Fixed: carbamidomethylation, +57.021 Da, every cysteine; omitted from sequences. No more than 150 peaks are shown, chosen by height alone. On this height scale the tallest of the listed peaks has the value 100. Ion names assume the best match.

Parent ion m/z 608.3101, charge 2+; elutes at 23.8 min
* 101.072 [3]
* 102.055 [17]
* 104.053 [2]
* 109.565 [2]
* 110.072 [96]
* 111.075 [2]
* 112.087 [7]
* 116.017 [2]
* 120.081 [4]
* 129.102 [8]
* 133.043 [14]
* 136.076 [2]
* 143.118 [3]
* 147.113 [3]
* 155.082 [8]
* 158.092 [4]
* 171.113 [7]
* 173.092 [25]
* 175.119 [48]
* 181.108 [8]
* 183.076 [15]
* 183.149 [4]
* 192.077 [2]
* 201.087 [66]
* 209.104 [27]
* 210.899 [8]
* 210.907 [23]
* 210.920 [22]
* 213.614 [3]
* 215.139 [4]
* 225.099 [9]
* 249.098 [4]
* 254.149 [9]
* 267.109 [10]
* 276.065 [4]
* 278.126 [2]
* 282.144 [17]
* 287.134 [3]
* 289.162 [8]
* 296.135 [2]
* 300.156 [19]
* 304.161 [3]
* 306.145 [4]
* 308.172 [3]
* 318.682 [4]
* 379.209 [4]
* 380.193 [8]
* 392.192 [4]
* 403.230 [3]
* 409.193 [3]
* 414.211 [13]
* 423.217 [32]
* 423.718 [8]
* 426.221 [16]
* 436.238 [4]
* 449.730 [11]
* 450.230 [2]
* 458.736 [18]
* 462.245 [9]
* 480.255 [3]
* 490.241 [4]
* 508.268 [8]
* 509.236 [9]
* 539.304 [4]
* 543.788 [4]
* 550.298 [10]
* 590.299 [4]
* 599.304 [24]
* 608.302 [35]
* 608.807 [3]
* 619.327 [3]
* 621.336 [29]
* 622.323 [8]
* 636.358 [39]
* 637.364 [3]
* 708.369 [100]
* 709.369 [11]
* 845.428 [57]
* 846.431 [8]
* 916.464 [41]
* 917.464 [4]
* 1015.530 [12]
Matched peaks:
175.119 → y(1) +R
304.161 → y(2) +E
403.230 → y(3) +V
550.298 → y(4) +F
621.336 → y(5) +A
708.369 → y(6) +S
845.428 → y(7) +H
423.217 → y(7)++
916.464 → y(8) +A
458.736 → y(8)++
1015.530 → y(9) +V
508.268 → y(9)++
543.788 → y(10)++ +A
201.087 → b(2) +EA
300.156 → b(3) +V
158.092 → y(1)-NH3
287.134 → y(2)-NH3
414.211 → y(7)-H2O++
449.730 → y(8)-H2O++
183.076 → b(2)-H2O
282.144 → b(3)-H2O
490.241 → b(5)-H2O
102.055 → a(1)
173.092 → a(2)
599.304 → precursor-H2O++
143.118 → internal AV-CO
171.113 → internal AV
181.108 → internal AH-CO
209.104 → internal AH
225.099 → internal HS
278.126 → internal AHS-H2O
296.135 → internal AHS
306.145 → internal SAF
308.172 → internal VAH
379.209 → internal AVAH
110.072 → imm. H
112.087 → imm. R-NH3
120.081 → imm. F
111.075 → imm. H 13C
423.718 → y(7)++ 13C
450.230 → y(8)-H2O++ 13C
709.369 → y(6) 13C
846.431 → y(7) 13C
917.464 → y(8) 13C
Top hit: EAVAHSAFVER (99%)
Elemental formula: C53H82N16O17; Error: +1.0 ppm; Explained intensity: 72%; Backbone bonds with an ion: 10 of 10; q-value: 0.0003

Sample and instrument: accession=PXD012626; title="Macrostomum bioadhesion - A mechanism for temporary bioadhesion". Taxon: Macrostomum lignano. Recorded for this sample: strain: DV1; material: tail tissue; extract: deglycosylated. Proteins were digested with trypsin. Which instrument and fragmentation? Q Exactive and HCD.